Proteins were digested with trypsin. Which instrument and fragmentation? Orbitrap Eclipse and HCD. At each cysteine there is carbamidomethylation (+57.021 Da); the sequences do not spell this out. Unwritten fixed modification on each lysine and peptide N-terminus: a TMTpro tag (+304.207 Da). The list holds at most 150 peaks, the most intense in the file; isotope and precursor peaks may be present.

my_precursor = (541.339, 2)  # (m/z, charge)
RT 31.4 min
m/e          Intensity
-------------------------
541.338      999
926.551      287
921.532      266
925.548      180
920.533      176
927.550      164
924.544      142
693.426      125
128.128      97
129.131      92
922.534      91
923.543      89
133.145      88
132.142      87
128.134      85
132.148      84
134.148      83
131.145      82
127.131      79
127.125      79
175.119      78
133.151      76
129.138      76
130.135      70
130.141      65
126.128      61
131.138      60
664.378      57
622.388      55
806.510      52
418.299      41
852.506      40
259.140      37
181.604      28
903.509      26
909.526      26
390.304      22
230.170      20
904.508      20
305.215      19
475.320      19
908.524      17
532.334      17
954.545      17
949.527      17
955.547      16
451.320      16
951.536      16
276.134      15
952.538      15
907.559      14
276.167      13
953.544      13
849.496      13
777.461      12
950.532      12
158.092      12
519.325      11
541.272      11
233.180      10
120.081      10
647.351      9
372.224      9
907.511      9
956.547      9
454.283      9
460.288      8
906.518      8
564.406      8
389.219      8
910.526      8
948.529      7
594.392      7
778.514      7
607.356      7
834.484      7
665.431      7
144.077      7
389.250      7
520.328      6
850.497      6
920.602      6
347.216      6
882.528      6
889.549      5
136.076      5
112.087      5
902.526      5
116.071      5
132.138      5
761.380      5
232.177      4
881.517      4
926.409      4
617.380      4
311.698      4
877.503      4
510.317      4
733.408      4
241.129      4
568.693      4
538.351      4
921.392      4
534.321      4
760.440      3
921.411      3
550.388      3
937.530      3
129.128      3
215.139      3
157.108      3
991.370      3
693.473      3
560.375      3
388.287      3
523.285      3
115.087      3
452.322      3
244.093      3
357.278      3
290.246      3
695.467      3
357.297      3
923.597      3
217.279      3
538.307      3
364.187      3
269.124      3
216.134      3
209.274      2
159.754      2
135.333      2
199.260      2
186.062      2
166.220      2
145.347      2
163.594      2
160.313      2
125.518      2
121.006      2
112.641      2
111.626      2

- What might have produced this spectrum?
  IGFAITR - 0.99

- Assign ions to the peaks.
  175.119 (y1), 276.167 (y2), 389.250 (y3), 460.288 (y4), 607.356 (y5), 664.378 (y6), 418.299 (b1), 475.320 (b2), 622.388 (b3), 693.426 (b4), 806.510 (b5), 907.559 (b6), 157.108 (y1-H2O), 158.092 (y1-NH3), 259.140 (y2-NH3), 372.224 (y3-NH3), 647.351 (y6-NH3), 889.549 (b6-H2O), 390.304 (a1), 594.392 (a3), 665.431 (a4), 778.514 (a5), 532.334 (parent-H2O(2+)), 541.338 (parent(2+)), 276.134 (int. GFA), 389.219 (int. GFAI), 112.087 (imm. R-NH3), 120.081 (imm. F), 305.215 (intact tag), 126.128 (reporter), 127.125 (reporter), 127.131 (reporter), 128.128 (reporter), 128.134 (reporter), 129.128 (reporter), 129.131 (reporter), 129.138 (reporter), 130.135 (reporter), 130.141 (reporter), 131.138 (reporter), 131.145 (reporter), 132.138 (reporter), 132.142 (reporter), 132.148 (reporter), 133.145 (reporter), 133.151 (reporter), 134.148 (reporter)

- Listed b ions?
  b1, b2, b3, b4, b5 and b6.